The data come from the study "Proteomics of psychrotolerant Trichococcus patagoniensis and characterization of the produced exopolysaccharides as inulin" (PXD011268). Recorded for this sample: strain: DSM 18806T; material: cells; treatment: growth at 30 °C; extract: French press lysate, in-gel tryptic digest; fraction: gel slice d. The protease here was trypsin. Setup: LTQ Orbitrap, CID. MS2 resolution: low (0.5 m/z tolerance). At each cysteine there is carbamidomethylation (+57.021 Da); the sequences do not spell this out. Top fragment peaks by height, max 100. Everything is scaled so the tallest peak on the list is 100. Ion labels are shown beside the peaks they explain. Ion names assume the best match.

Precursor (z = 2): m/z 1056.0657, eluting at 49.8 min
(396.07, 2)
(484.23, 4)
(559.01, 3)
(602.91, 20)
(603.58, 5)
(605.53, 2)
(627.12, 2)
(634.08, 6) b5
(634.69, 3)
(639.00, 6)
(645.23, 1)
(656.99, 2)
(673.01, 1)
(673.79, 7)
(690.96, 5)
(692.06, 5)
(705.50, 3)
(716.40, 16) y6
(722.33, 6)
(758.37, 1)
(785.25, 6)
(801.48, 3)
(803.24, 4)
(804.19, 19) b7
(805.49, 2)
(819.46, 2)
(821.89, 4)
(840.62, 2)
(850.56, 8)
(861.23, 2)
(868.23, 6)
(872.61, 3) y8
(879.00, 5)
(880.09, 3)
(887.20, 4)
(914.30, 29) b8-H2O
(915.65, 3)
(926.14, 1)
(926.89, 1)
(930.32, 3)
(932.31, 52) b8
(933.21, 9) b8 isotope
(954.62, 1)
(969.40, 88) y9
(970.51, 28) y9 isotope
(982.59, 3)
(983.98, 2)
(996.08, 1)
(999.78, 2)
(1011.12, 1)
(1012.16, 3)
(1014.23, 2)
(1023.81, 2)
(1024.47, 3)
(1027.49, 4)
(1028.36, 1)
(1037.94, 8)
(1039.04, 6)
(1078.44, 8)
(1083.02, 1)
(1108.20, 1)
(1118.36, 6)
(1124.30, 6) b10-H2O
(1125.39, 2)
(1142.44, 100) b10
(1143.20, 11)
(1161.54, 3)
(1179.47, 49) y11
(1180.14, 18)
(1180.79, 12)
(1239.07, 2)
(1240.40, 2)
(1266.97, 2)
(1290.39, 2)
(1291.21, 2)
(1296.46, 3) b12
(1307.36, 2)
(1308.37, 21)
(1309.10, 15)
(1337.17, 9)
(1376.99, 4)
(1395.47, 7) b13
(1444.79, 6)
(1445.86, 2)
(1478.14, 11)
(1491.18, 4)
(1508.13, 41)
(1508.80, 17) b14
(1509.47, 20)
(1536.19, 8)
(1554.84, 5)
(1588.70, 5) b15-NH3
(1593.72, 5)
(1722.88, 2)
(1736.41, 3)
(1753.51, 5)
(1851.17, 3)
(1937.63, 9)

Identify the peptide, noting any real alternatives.
LM[+15.9949]EEDGLQPIPGVIPFIAR, 0.99

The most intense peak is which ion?
For m/z 1142.44, the assignment is b10: the first 10 residues (LMEEDGLQPI), charge 1+.

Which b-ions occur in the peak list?
b5, b7, b8, b10, b12, b13 and b14.